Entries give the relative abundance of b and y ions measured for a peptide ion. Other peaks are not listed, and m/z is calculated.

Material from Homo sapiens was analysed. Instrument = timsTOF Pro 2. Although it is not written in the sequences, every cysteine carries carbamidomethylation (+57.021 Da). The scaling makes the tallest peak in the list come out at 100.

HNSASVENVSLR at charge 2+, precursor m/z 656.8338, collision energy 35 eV
252.109 [59] = b(2) | 288.203 [81] = y(2) |
339.141 [53] = b(3) | 410.178 [58] = b(4) |
497.210 [17] = b(5) | 588.346 [100] = y(5) |
596.279 [56] = b(6) | 717.389 [66] = y(6) |
816.457 [41] = y(7) | 839.364 [51] = b(8) |
903.489 [52] = y(8) | 974.527 [6] = y(9) |
1061.559 [35] = y(10) | 1138.549 [32] = b(11) |
1175.601 [33] = y(11)

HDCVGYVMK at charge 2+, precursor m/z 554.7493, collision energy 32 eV
278.153 [100] = y(2) | 377.222 [23] = y(3) |
512.192 [49] = b(4) | 569.214 [41] = b(5) |
597.307 [46] = y(5) | 732.277 [71] = b(6) |
831.345 [66] = b(7) | 856.406 [30] = y(7) |
971.432 [29] = y(8)

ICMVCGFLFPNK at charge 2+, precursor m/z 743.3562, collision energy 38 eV
261.156 [17] = y(2) | 274.122 [64] = b(2) |
358.208 [100] = y(3) | 405.162 [62] = b(3) |
504.231 [26] = b(4) | 505.277 [58] = y(4) |
618.361 [36] = y(5) | 822.451 [53] = y(7) |
982.482 [43] = y(8) | 1081.550 [40] = y(9) |
1128.504 [32] = b(9) | 1212.590 [56] = y(10)

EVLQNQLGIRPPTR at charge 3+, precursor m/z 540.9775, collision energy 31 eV
276.167 [36] = y(2) | 313.690 [33] = y(5)++ |
398.743 [39] = y(7)++ | 455.285 [41] = y(8)++ |
470.272 [78] = y(4) | 519.314 [100] = y(9)++ |
576.330 [38] = b(10)++ | 576.336 [41] = y(10)++ |
584.304 [32] = b(5) | 626.373 [26] = y(5) |
640.365 [75] = y(11)++ | 673.383 [42] = b(12)++ |
696.907 [65] = y(12)++ | 712.362 [31] = b(6) |
796.479 [39] = y(7) | 909.563 [24] = y(8) |
995.552 [29] = b(9)

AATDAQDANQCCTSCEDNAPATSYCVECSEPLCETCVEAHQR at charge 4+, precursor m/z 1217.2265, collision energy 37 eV
430.193 [36] = b(5) | 500.735 [100] = y(8)++ |
558.252 [68] = b(6) | 640.316 [36] = y(5) |
673.279 [87] = b(7) | 744.316 [62] = b(8) |
750.340 [84] = y(12)++ | 814.861 [81] = y(13)++ |
858.359 [42] = b(9) | 858.377 [20] = y(14)++ |
899.415 [37] = y(7) | 938.393 [63] = y(15)++ |
986.417 [58] = b(10) | 1002.914 [40] = y(16)++ |
1052.448 [28] = y(17)++ | 1132.464 [66] = y(18)++ |
1146.448 [35] = b(11) | 1213.995 [77] = y(19)++ |
1257.511 [35] = y(20)++ | 1308.035 [54] = y(21)++ |
1392.080 [59] = y(23)++ | 1407.526 [35] = b(13) |
1494.558 [46] = b(14) | 1542.134 [38] = y(26)++

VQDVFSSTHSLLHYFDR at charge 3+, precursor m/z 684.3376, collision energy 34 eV
343.161 [29] = b(3) | 437.214 [20] = y(3) |
442.230 [6] = b(4) | 594.301 [44] = y(9)++ |
600.278 [23] = y(4) | 644.825 [30] = y(10)++ |
688.341 [4] = y(11)++ | 731.857 [32] = y(12)++ |
737.337 [17] = y(5) | 805.392 [100] = y(13)++ |
850.421 [17] = y(6) | 854.926 [33] = y(14)++ |
912.439 [29] = y(15)++ | 963.505 [10] = y(7) |
1050.537 [11] = y(8) | 1187.596 [11] = y(9) |
1375.675 [16] = y(11)

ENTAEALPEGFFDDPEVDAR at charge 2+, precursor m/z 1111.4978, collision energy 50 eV
345.140 [79] = b(3) | 416.178 [5] = b(4) |
460.251 [57] = y(4) | 545.220 [52] = b(5) |
616.257 [65] = b(6) | 686.347 [50] = y(6) |
729.341 [100] = b(7) | 801.374 [53] = y(7) |
916.401 [53] = y(8) | 1063.469 [26] = y(9) |
1267.559 [56] = y(11) | 1493.654 [41] = y(13)